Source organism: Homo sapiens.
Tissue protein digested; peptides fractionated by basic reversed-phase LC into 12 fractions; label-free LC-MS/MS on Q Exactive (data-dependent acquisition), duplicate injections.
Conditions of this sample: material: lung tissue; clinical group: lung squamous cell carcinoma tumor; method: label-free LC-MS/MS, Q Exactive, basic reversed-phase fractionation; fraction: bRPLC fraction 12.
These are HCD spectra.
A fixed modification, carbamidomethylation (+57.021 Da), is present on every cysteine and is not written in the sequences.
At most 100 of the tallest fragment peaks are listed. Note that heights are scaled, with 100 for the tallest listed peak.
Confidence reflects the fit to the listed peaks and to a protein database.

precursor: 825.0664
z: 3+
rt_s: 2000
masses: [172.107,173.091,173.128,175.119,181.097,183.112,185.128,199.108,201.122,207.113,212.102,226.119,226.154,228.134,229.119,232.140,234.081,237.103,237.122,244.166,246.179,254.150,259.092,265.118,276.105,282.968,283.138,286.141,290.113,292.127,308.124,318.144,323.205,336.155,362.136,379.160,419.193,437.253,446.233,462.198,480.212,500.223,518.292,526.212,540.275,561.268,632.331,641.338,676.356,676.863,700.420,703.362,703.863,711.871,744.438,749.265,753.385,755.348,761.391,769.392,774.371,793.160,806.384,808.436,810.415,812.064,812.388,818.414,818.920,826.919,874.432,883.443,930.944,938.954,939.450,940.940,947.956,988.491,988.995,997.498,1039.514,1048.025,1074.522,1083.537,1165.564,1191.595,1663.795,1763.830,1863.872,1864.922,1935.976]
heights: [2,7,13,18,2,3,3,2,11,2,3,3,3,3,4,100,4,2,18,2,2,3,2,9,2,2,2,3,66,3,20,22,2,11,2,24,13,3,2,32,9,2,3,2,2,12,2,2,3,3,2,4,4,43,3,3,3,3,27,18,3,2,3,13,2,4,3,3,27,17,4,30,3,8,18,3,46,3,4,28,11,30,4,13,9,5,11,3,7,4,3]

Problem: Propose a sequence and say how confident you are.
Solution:
1. (carb)-TYATVEEVDAAMNARPHKVDGR, probability 0.99

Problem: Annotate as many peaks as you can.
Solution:
int AT: 173.091
int TV-CO: 173.128
y1: 175.119
int TV-H2O: 183.112
int TV: 201.122
int VE: 229.119
y2: 232.140
int EE: 259.092
int VDA: 286.141
b2-H2O: 290.113
b2: 308.124
int YAT-H2O: 318.144
int YAT: 336.155
b3: 379.160
y4: 446.233
b4-H2O: 462.198
b4: 480.212
y9++: 518.292
b5-H2O: 561.268
y12++: 676.356
y12++ 13C: 676.863
y13-NH3++: 703.362
y13-NH3++ 13C: 703.863
y13++: 711.871
y14++: 769.392
y7: 808.436
y15-NH3++: 810.415
y15++: 818.920
y16-H2O++: 874.432
y16++: 883.443
y17-H2O++: 938.954
y17-NH3++: 939.450
y17++: 947.956
y18-H2O++: 988.491
y18-NH3++: 988.995
y18++: 997.498
y19-NH3++: 1039.514
y19++: 1048.025
y20-H2O++: 1074.522
y20++: 1083.537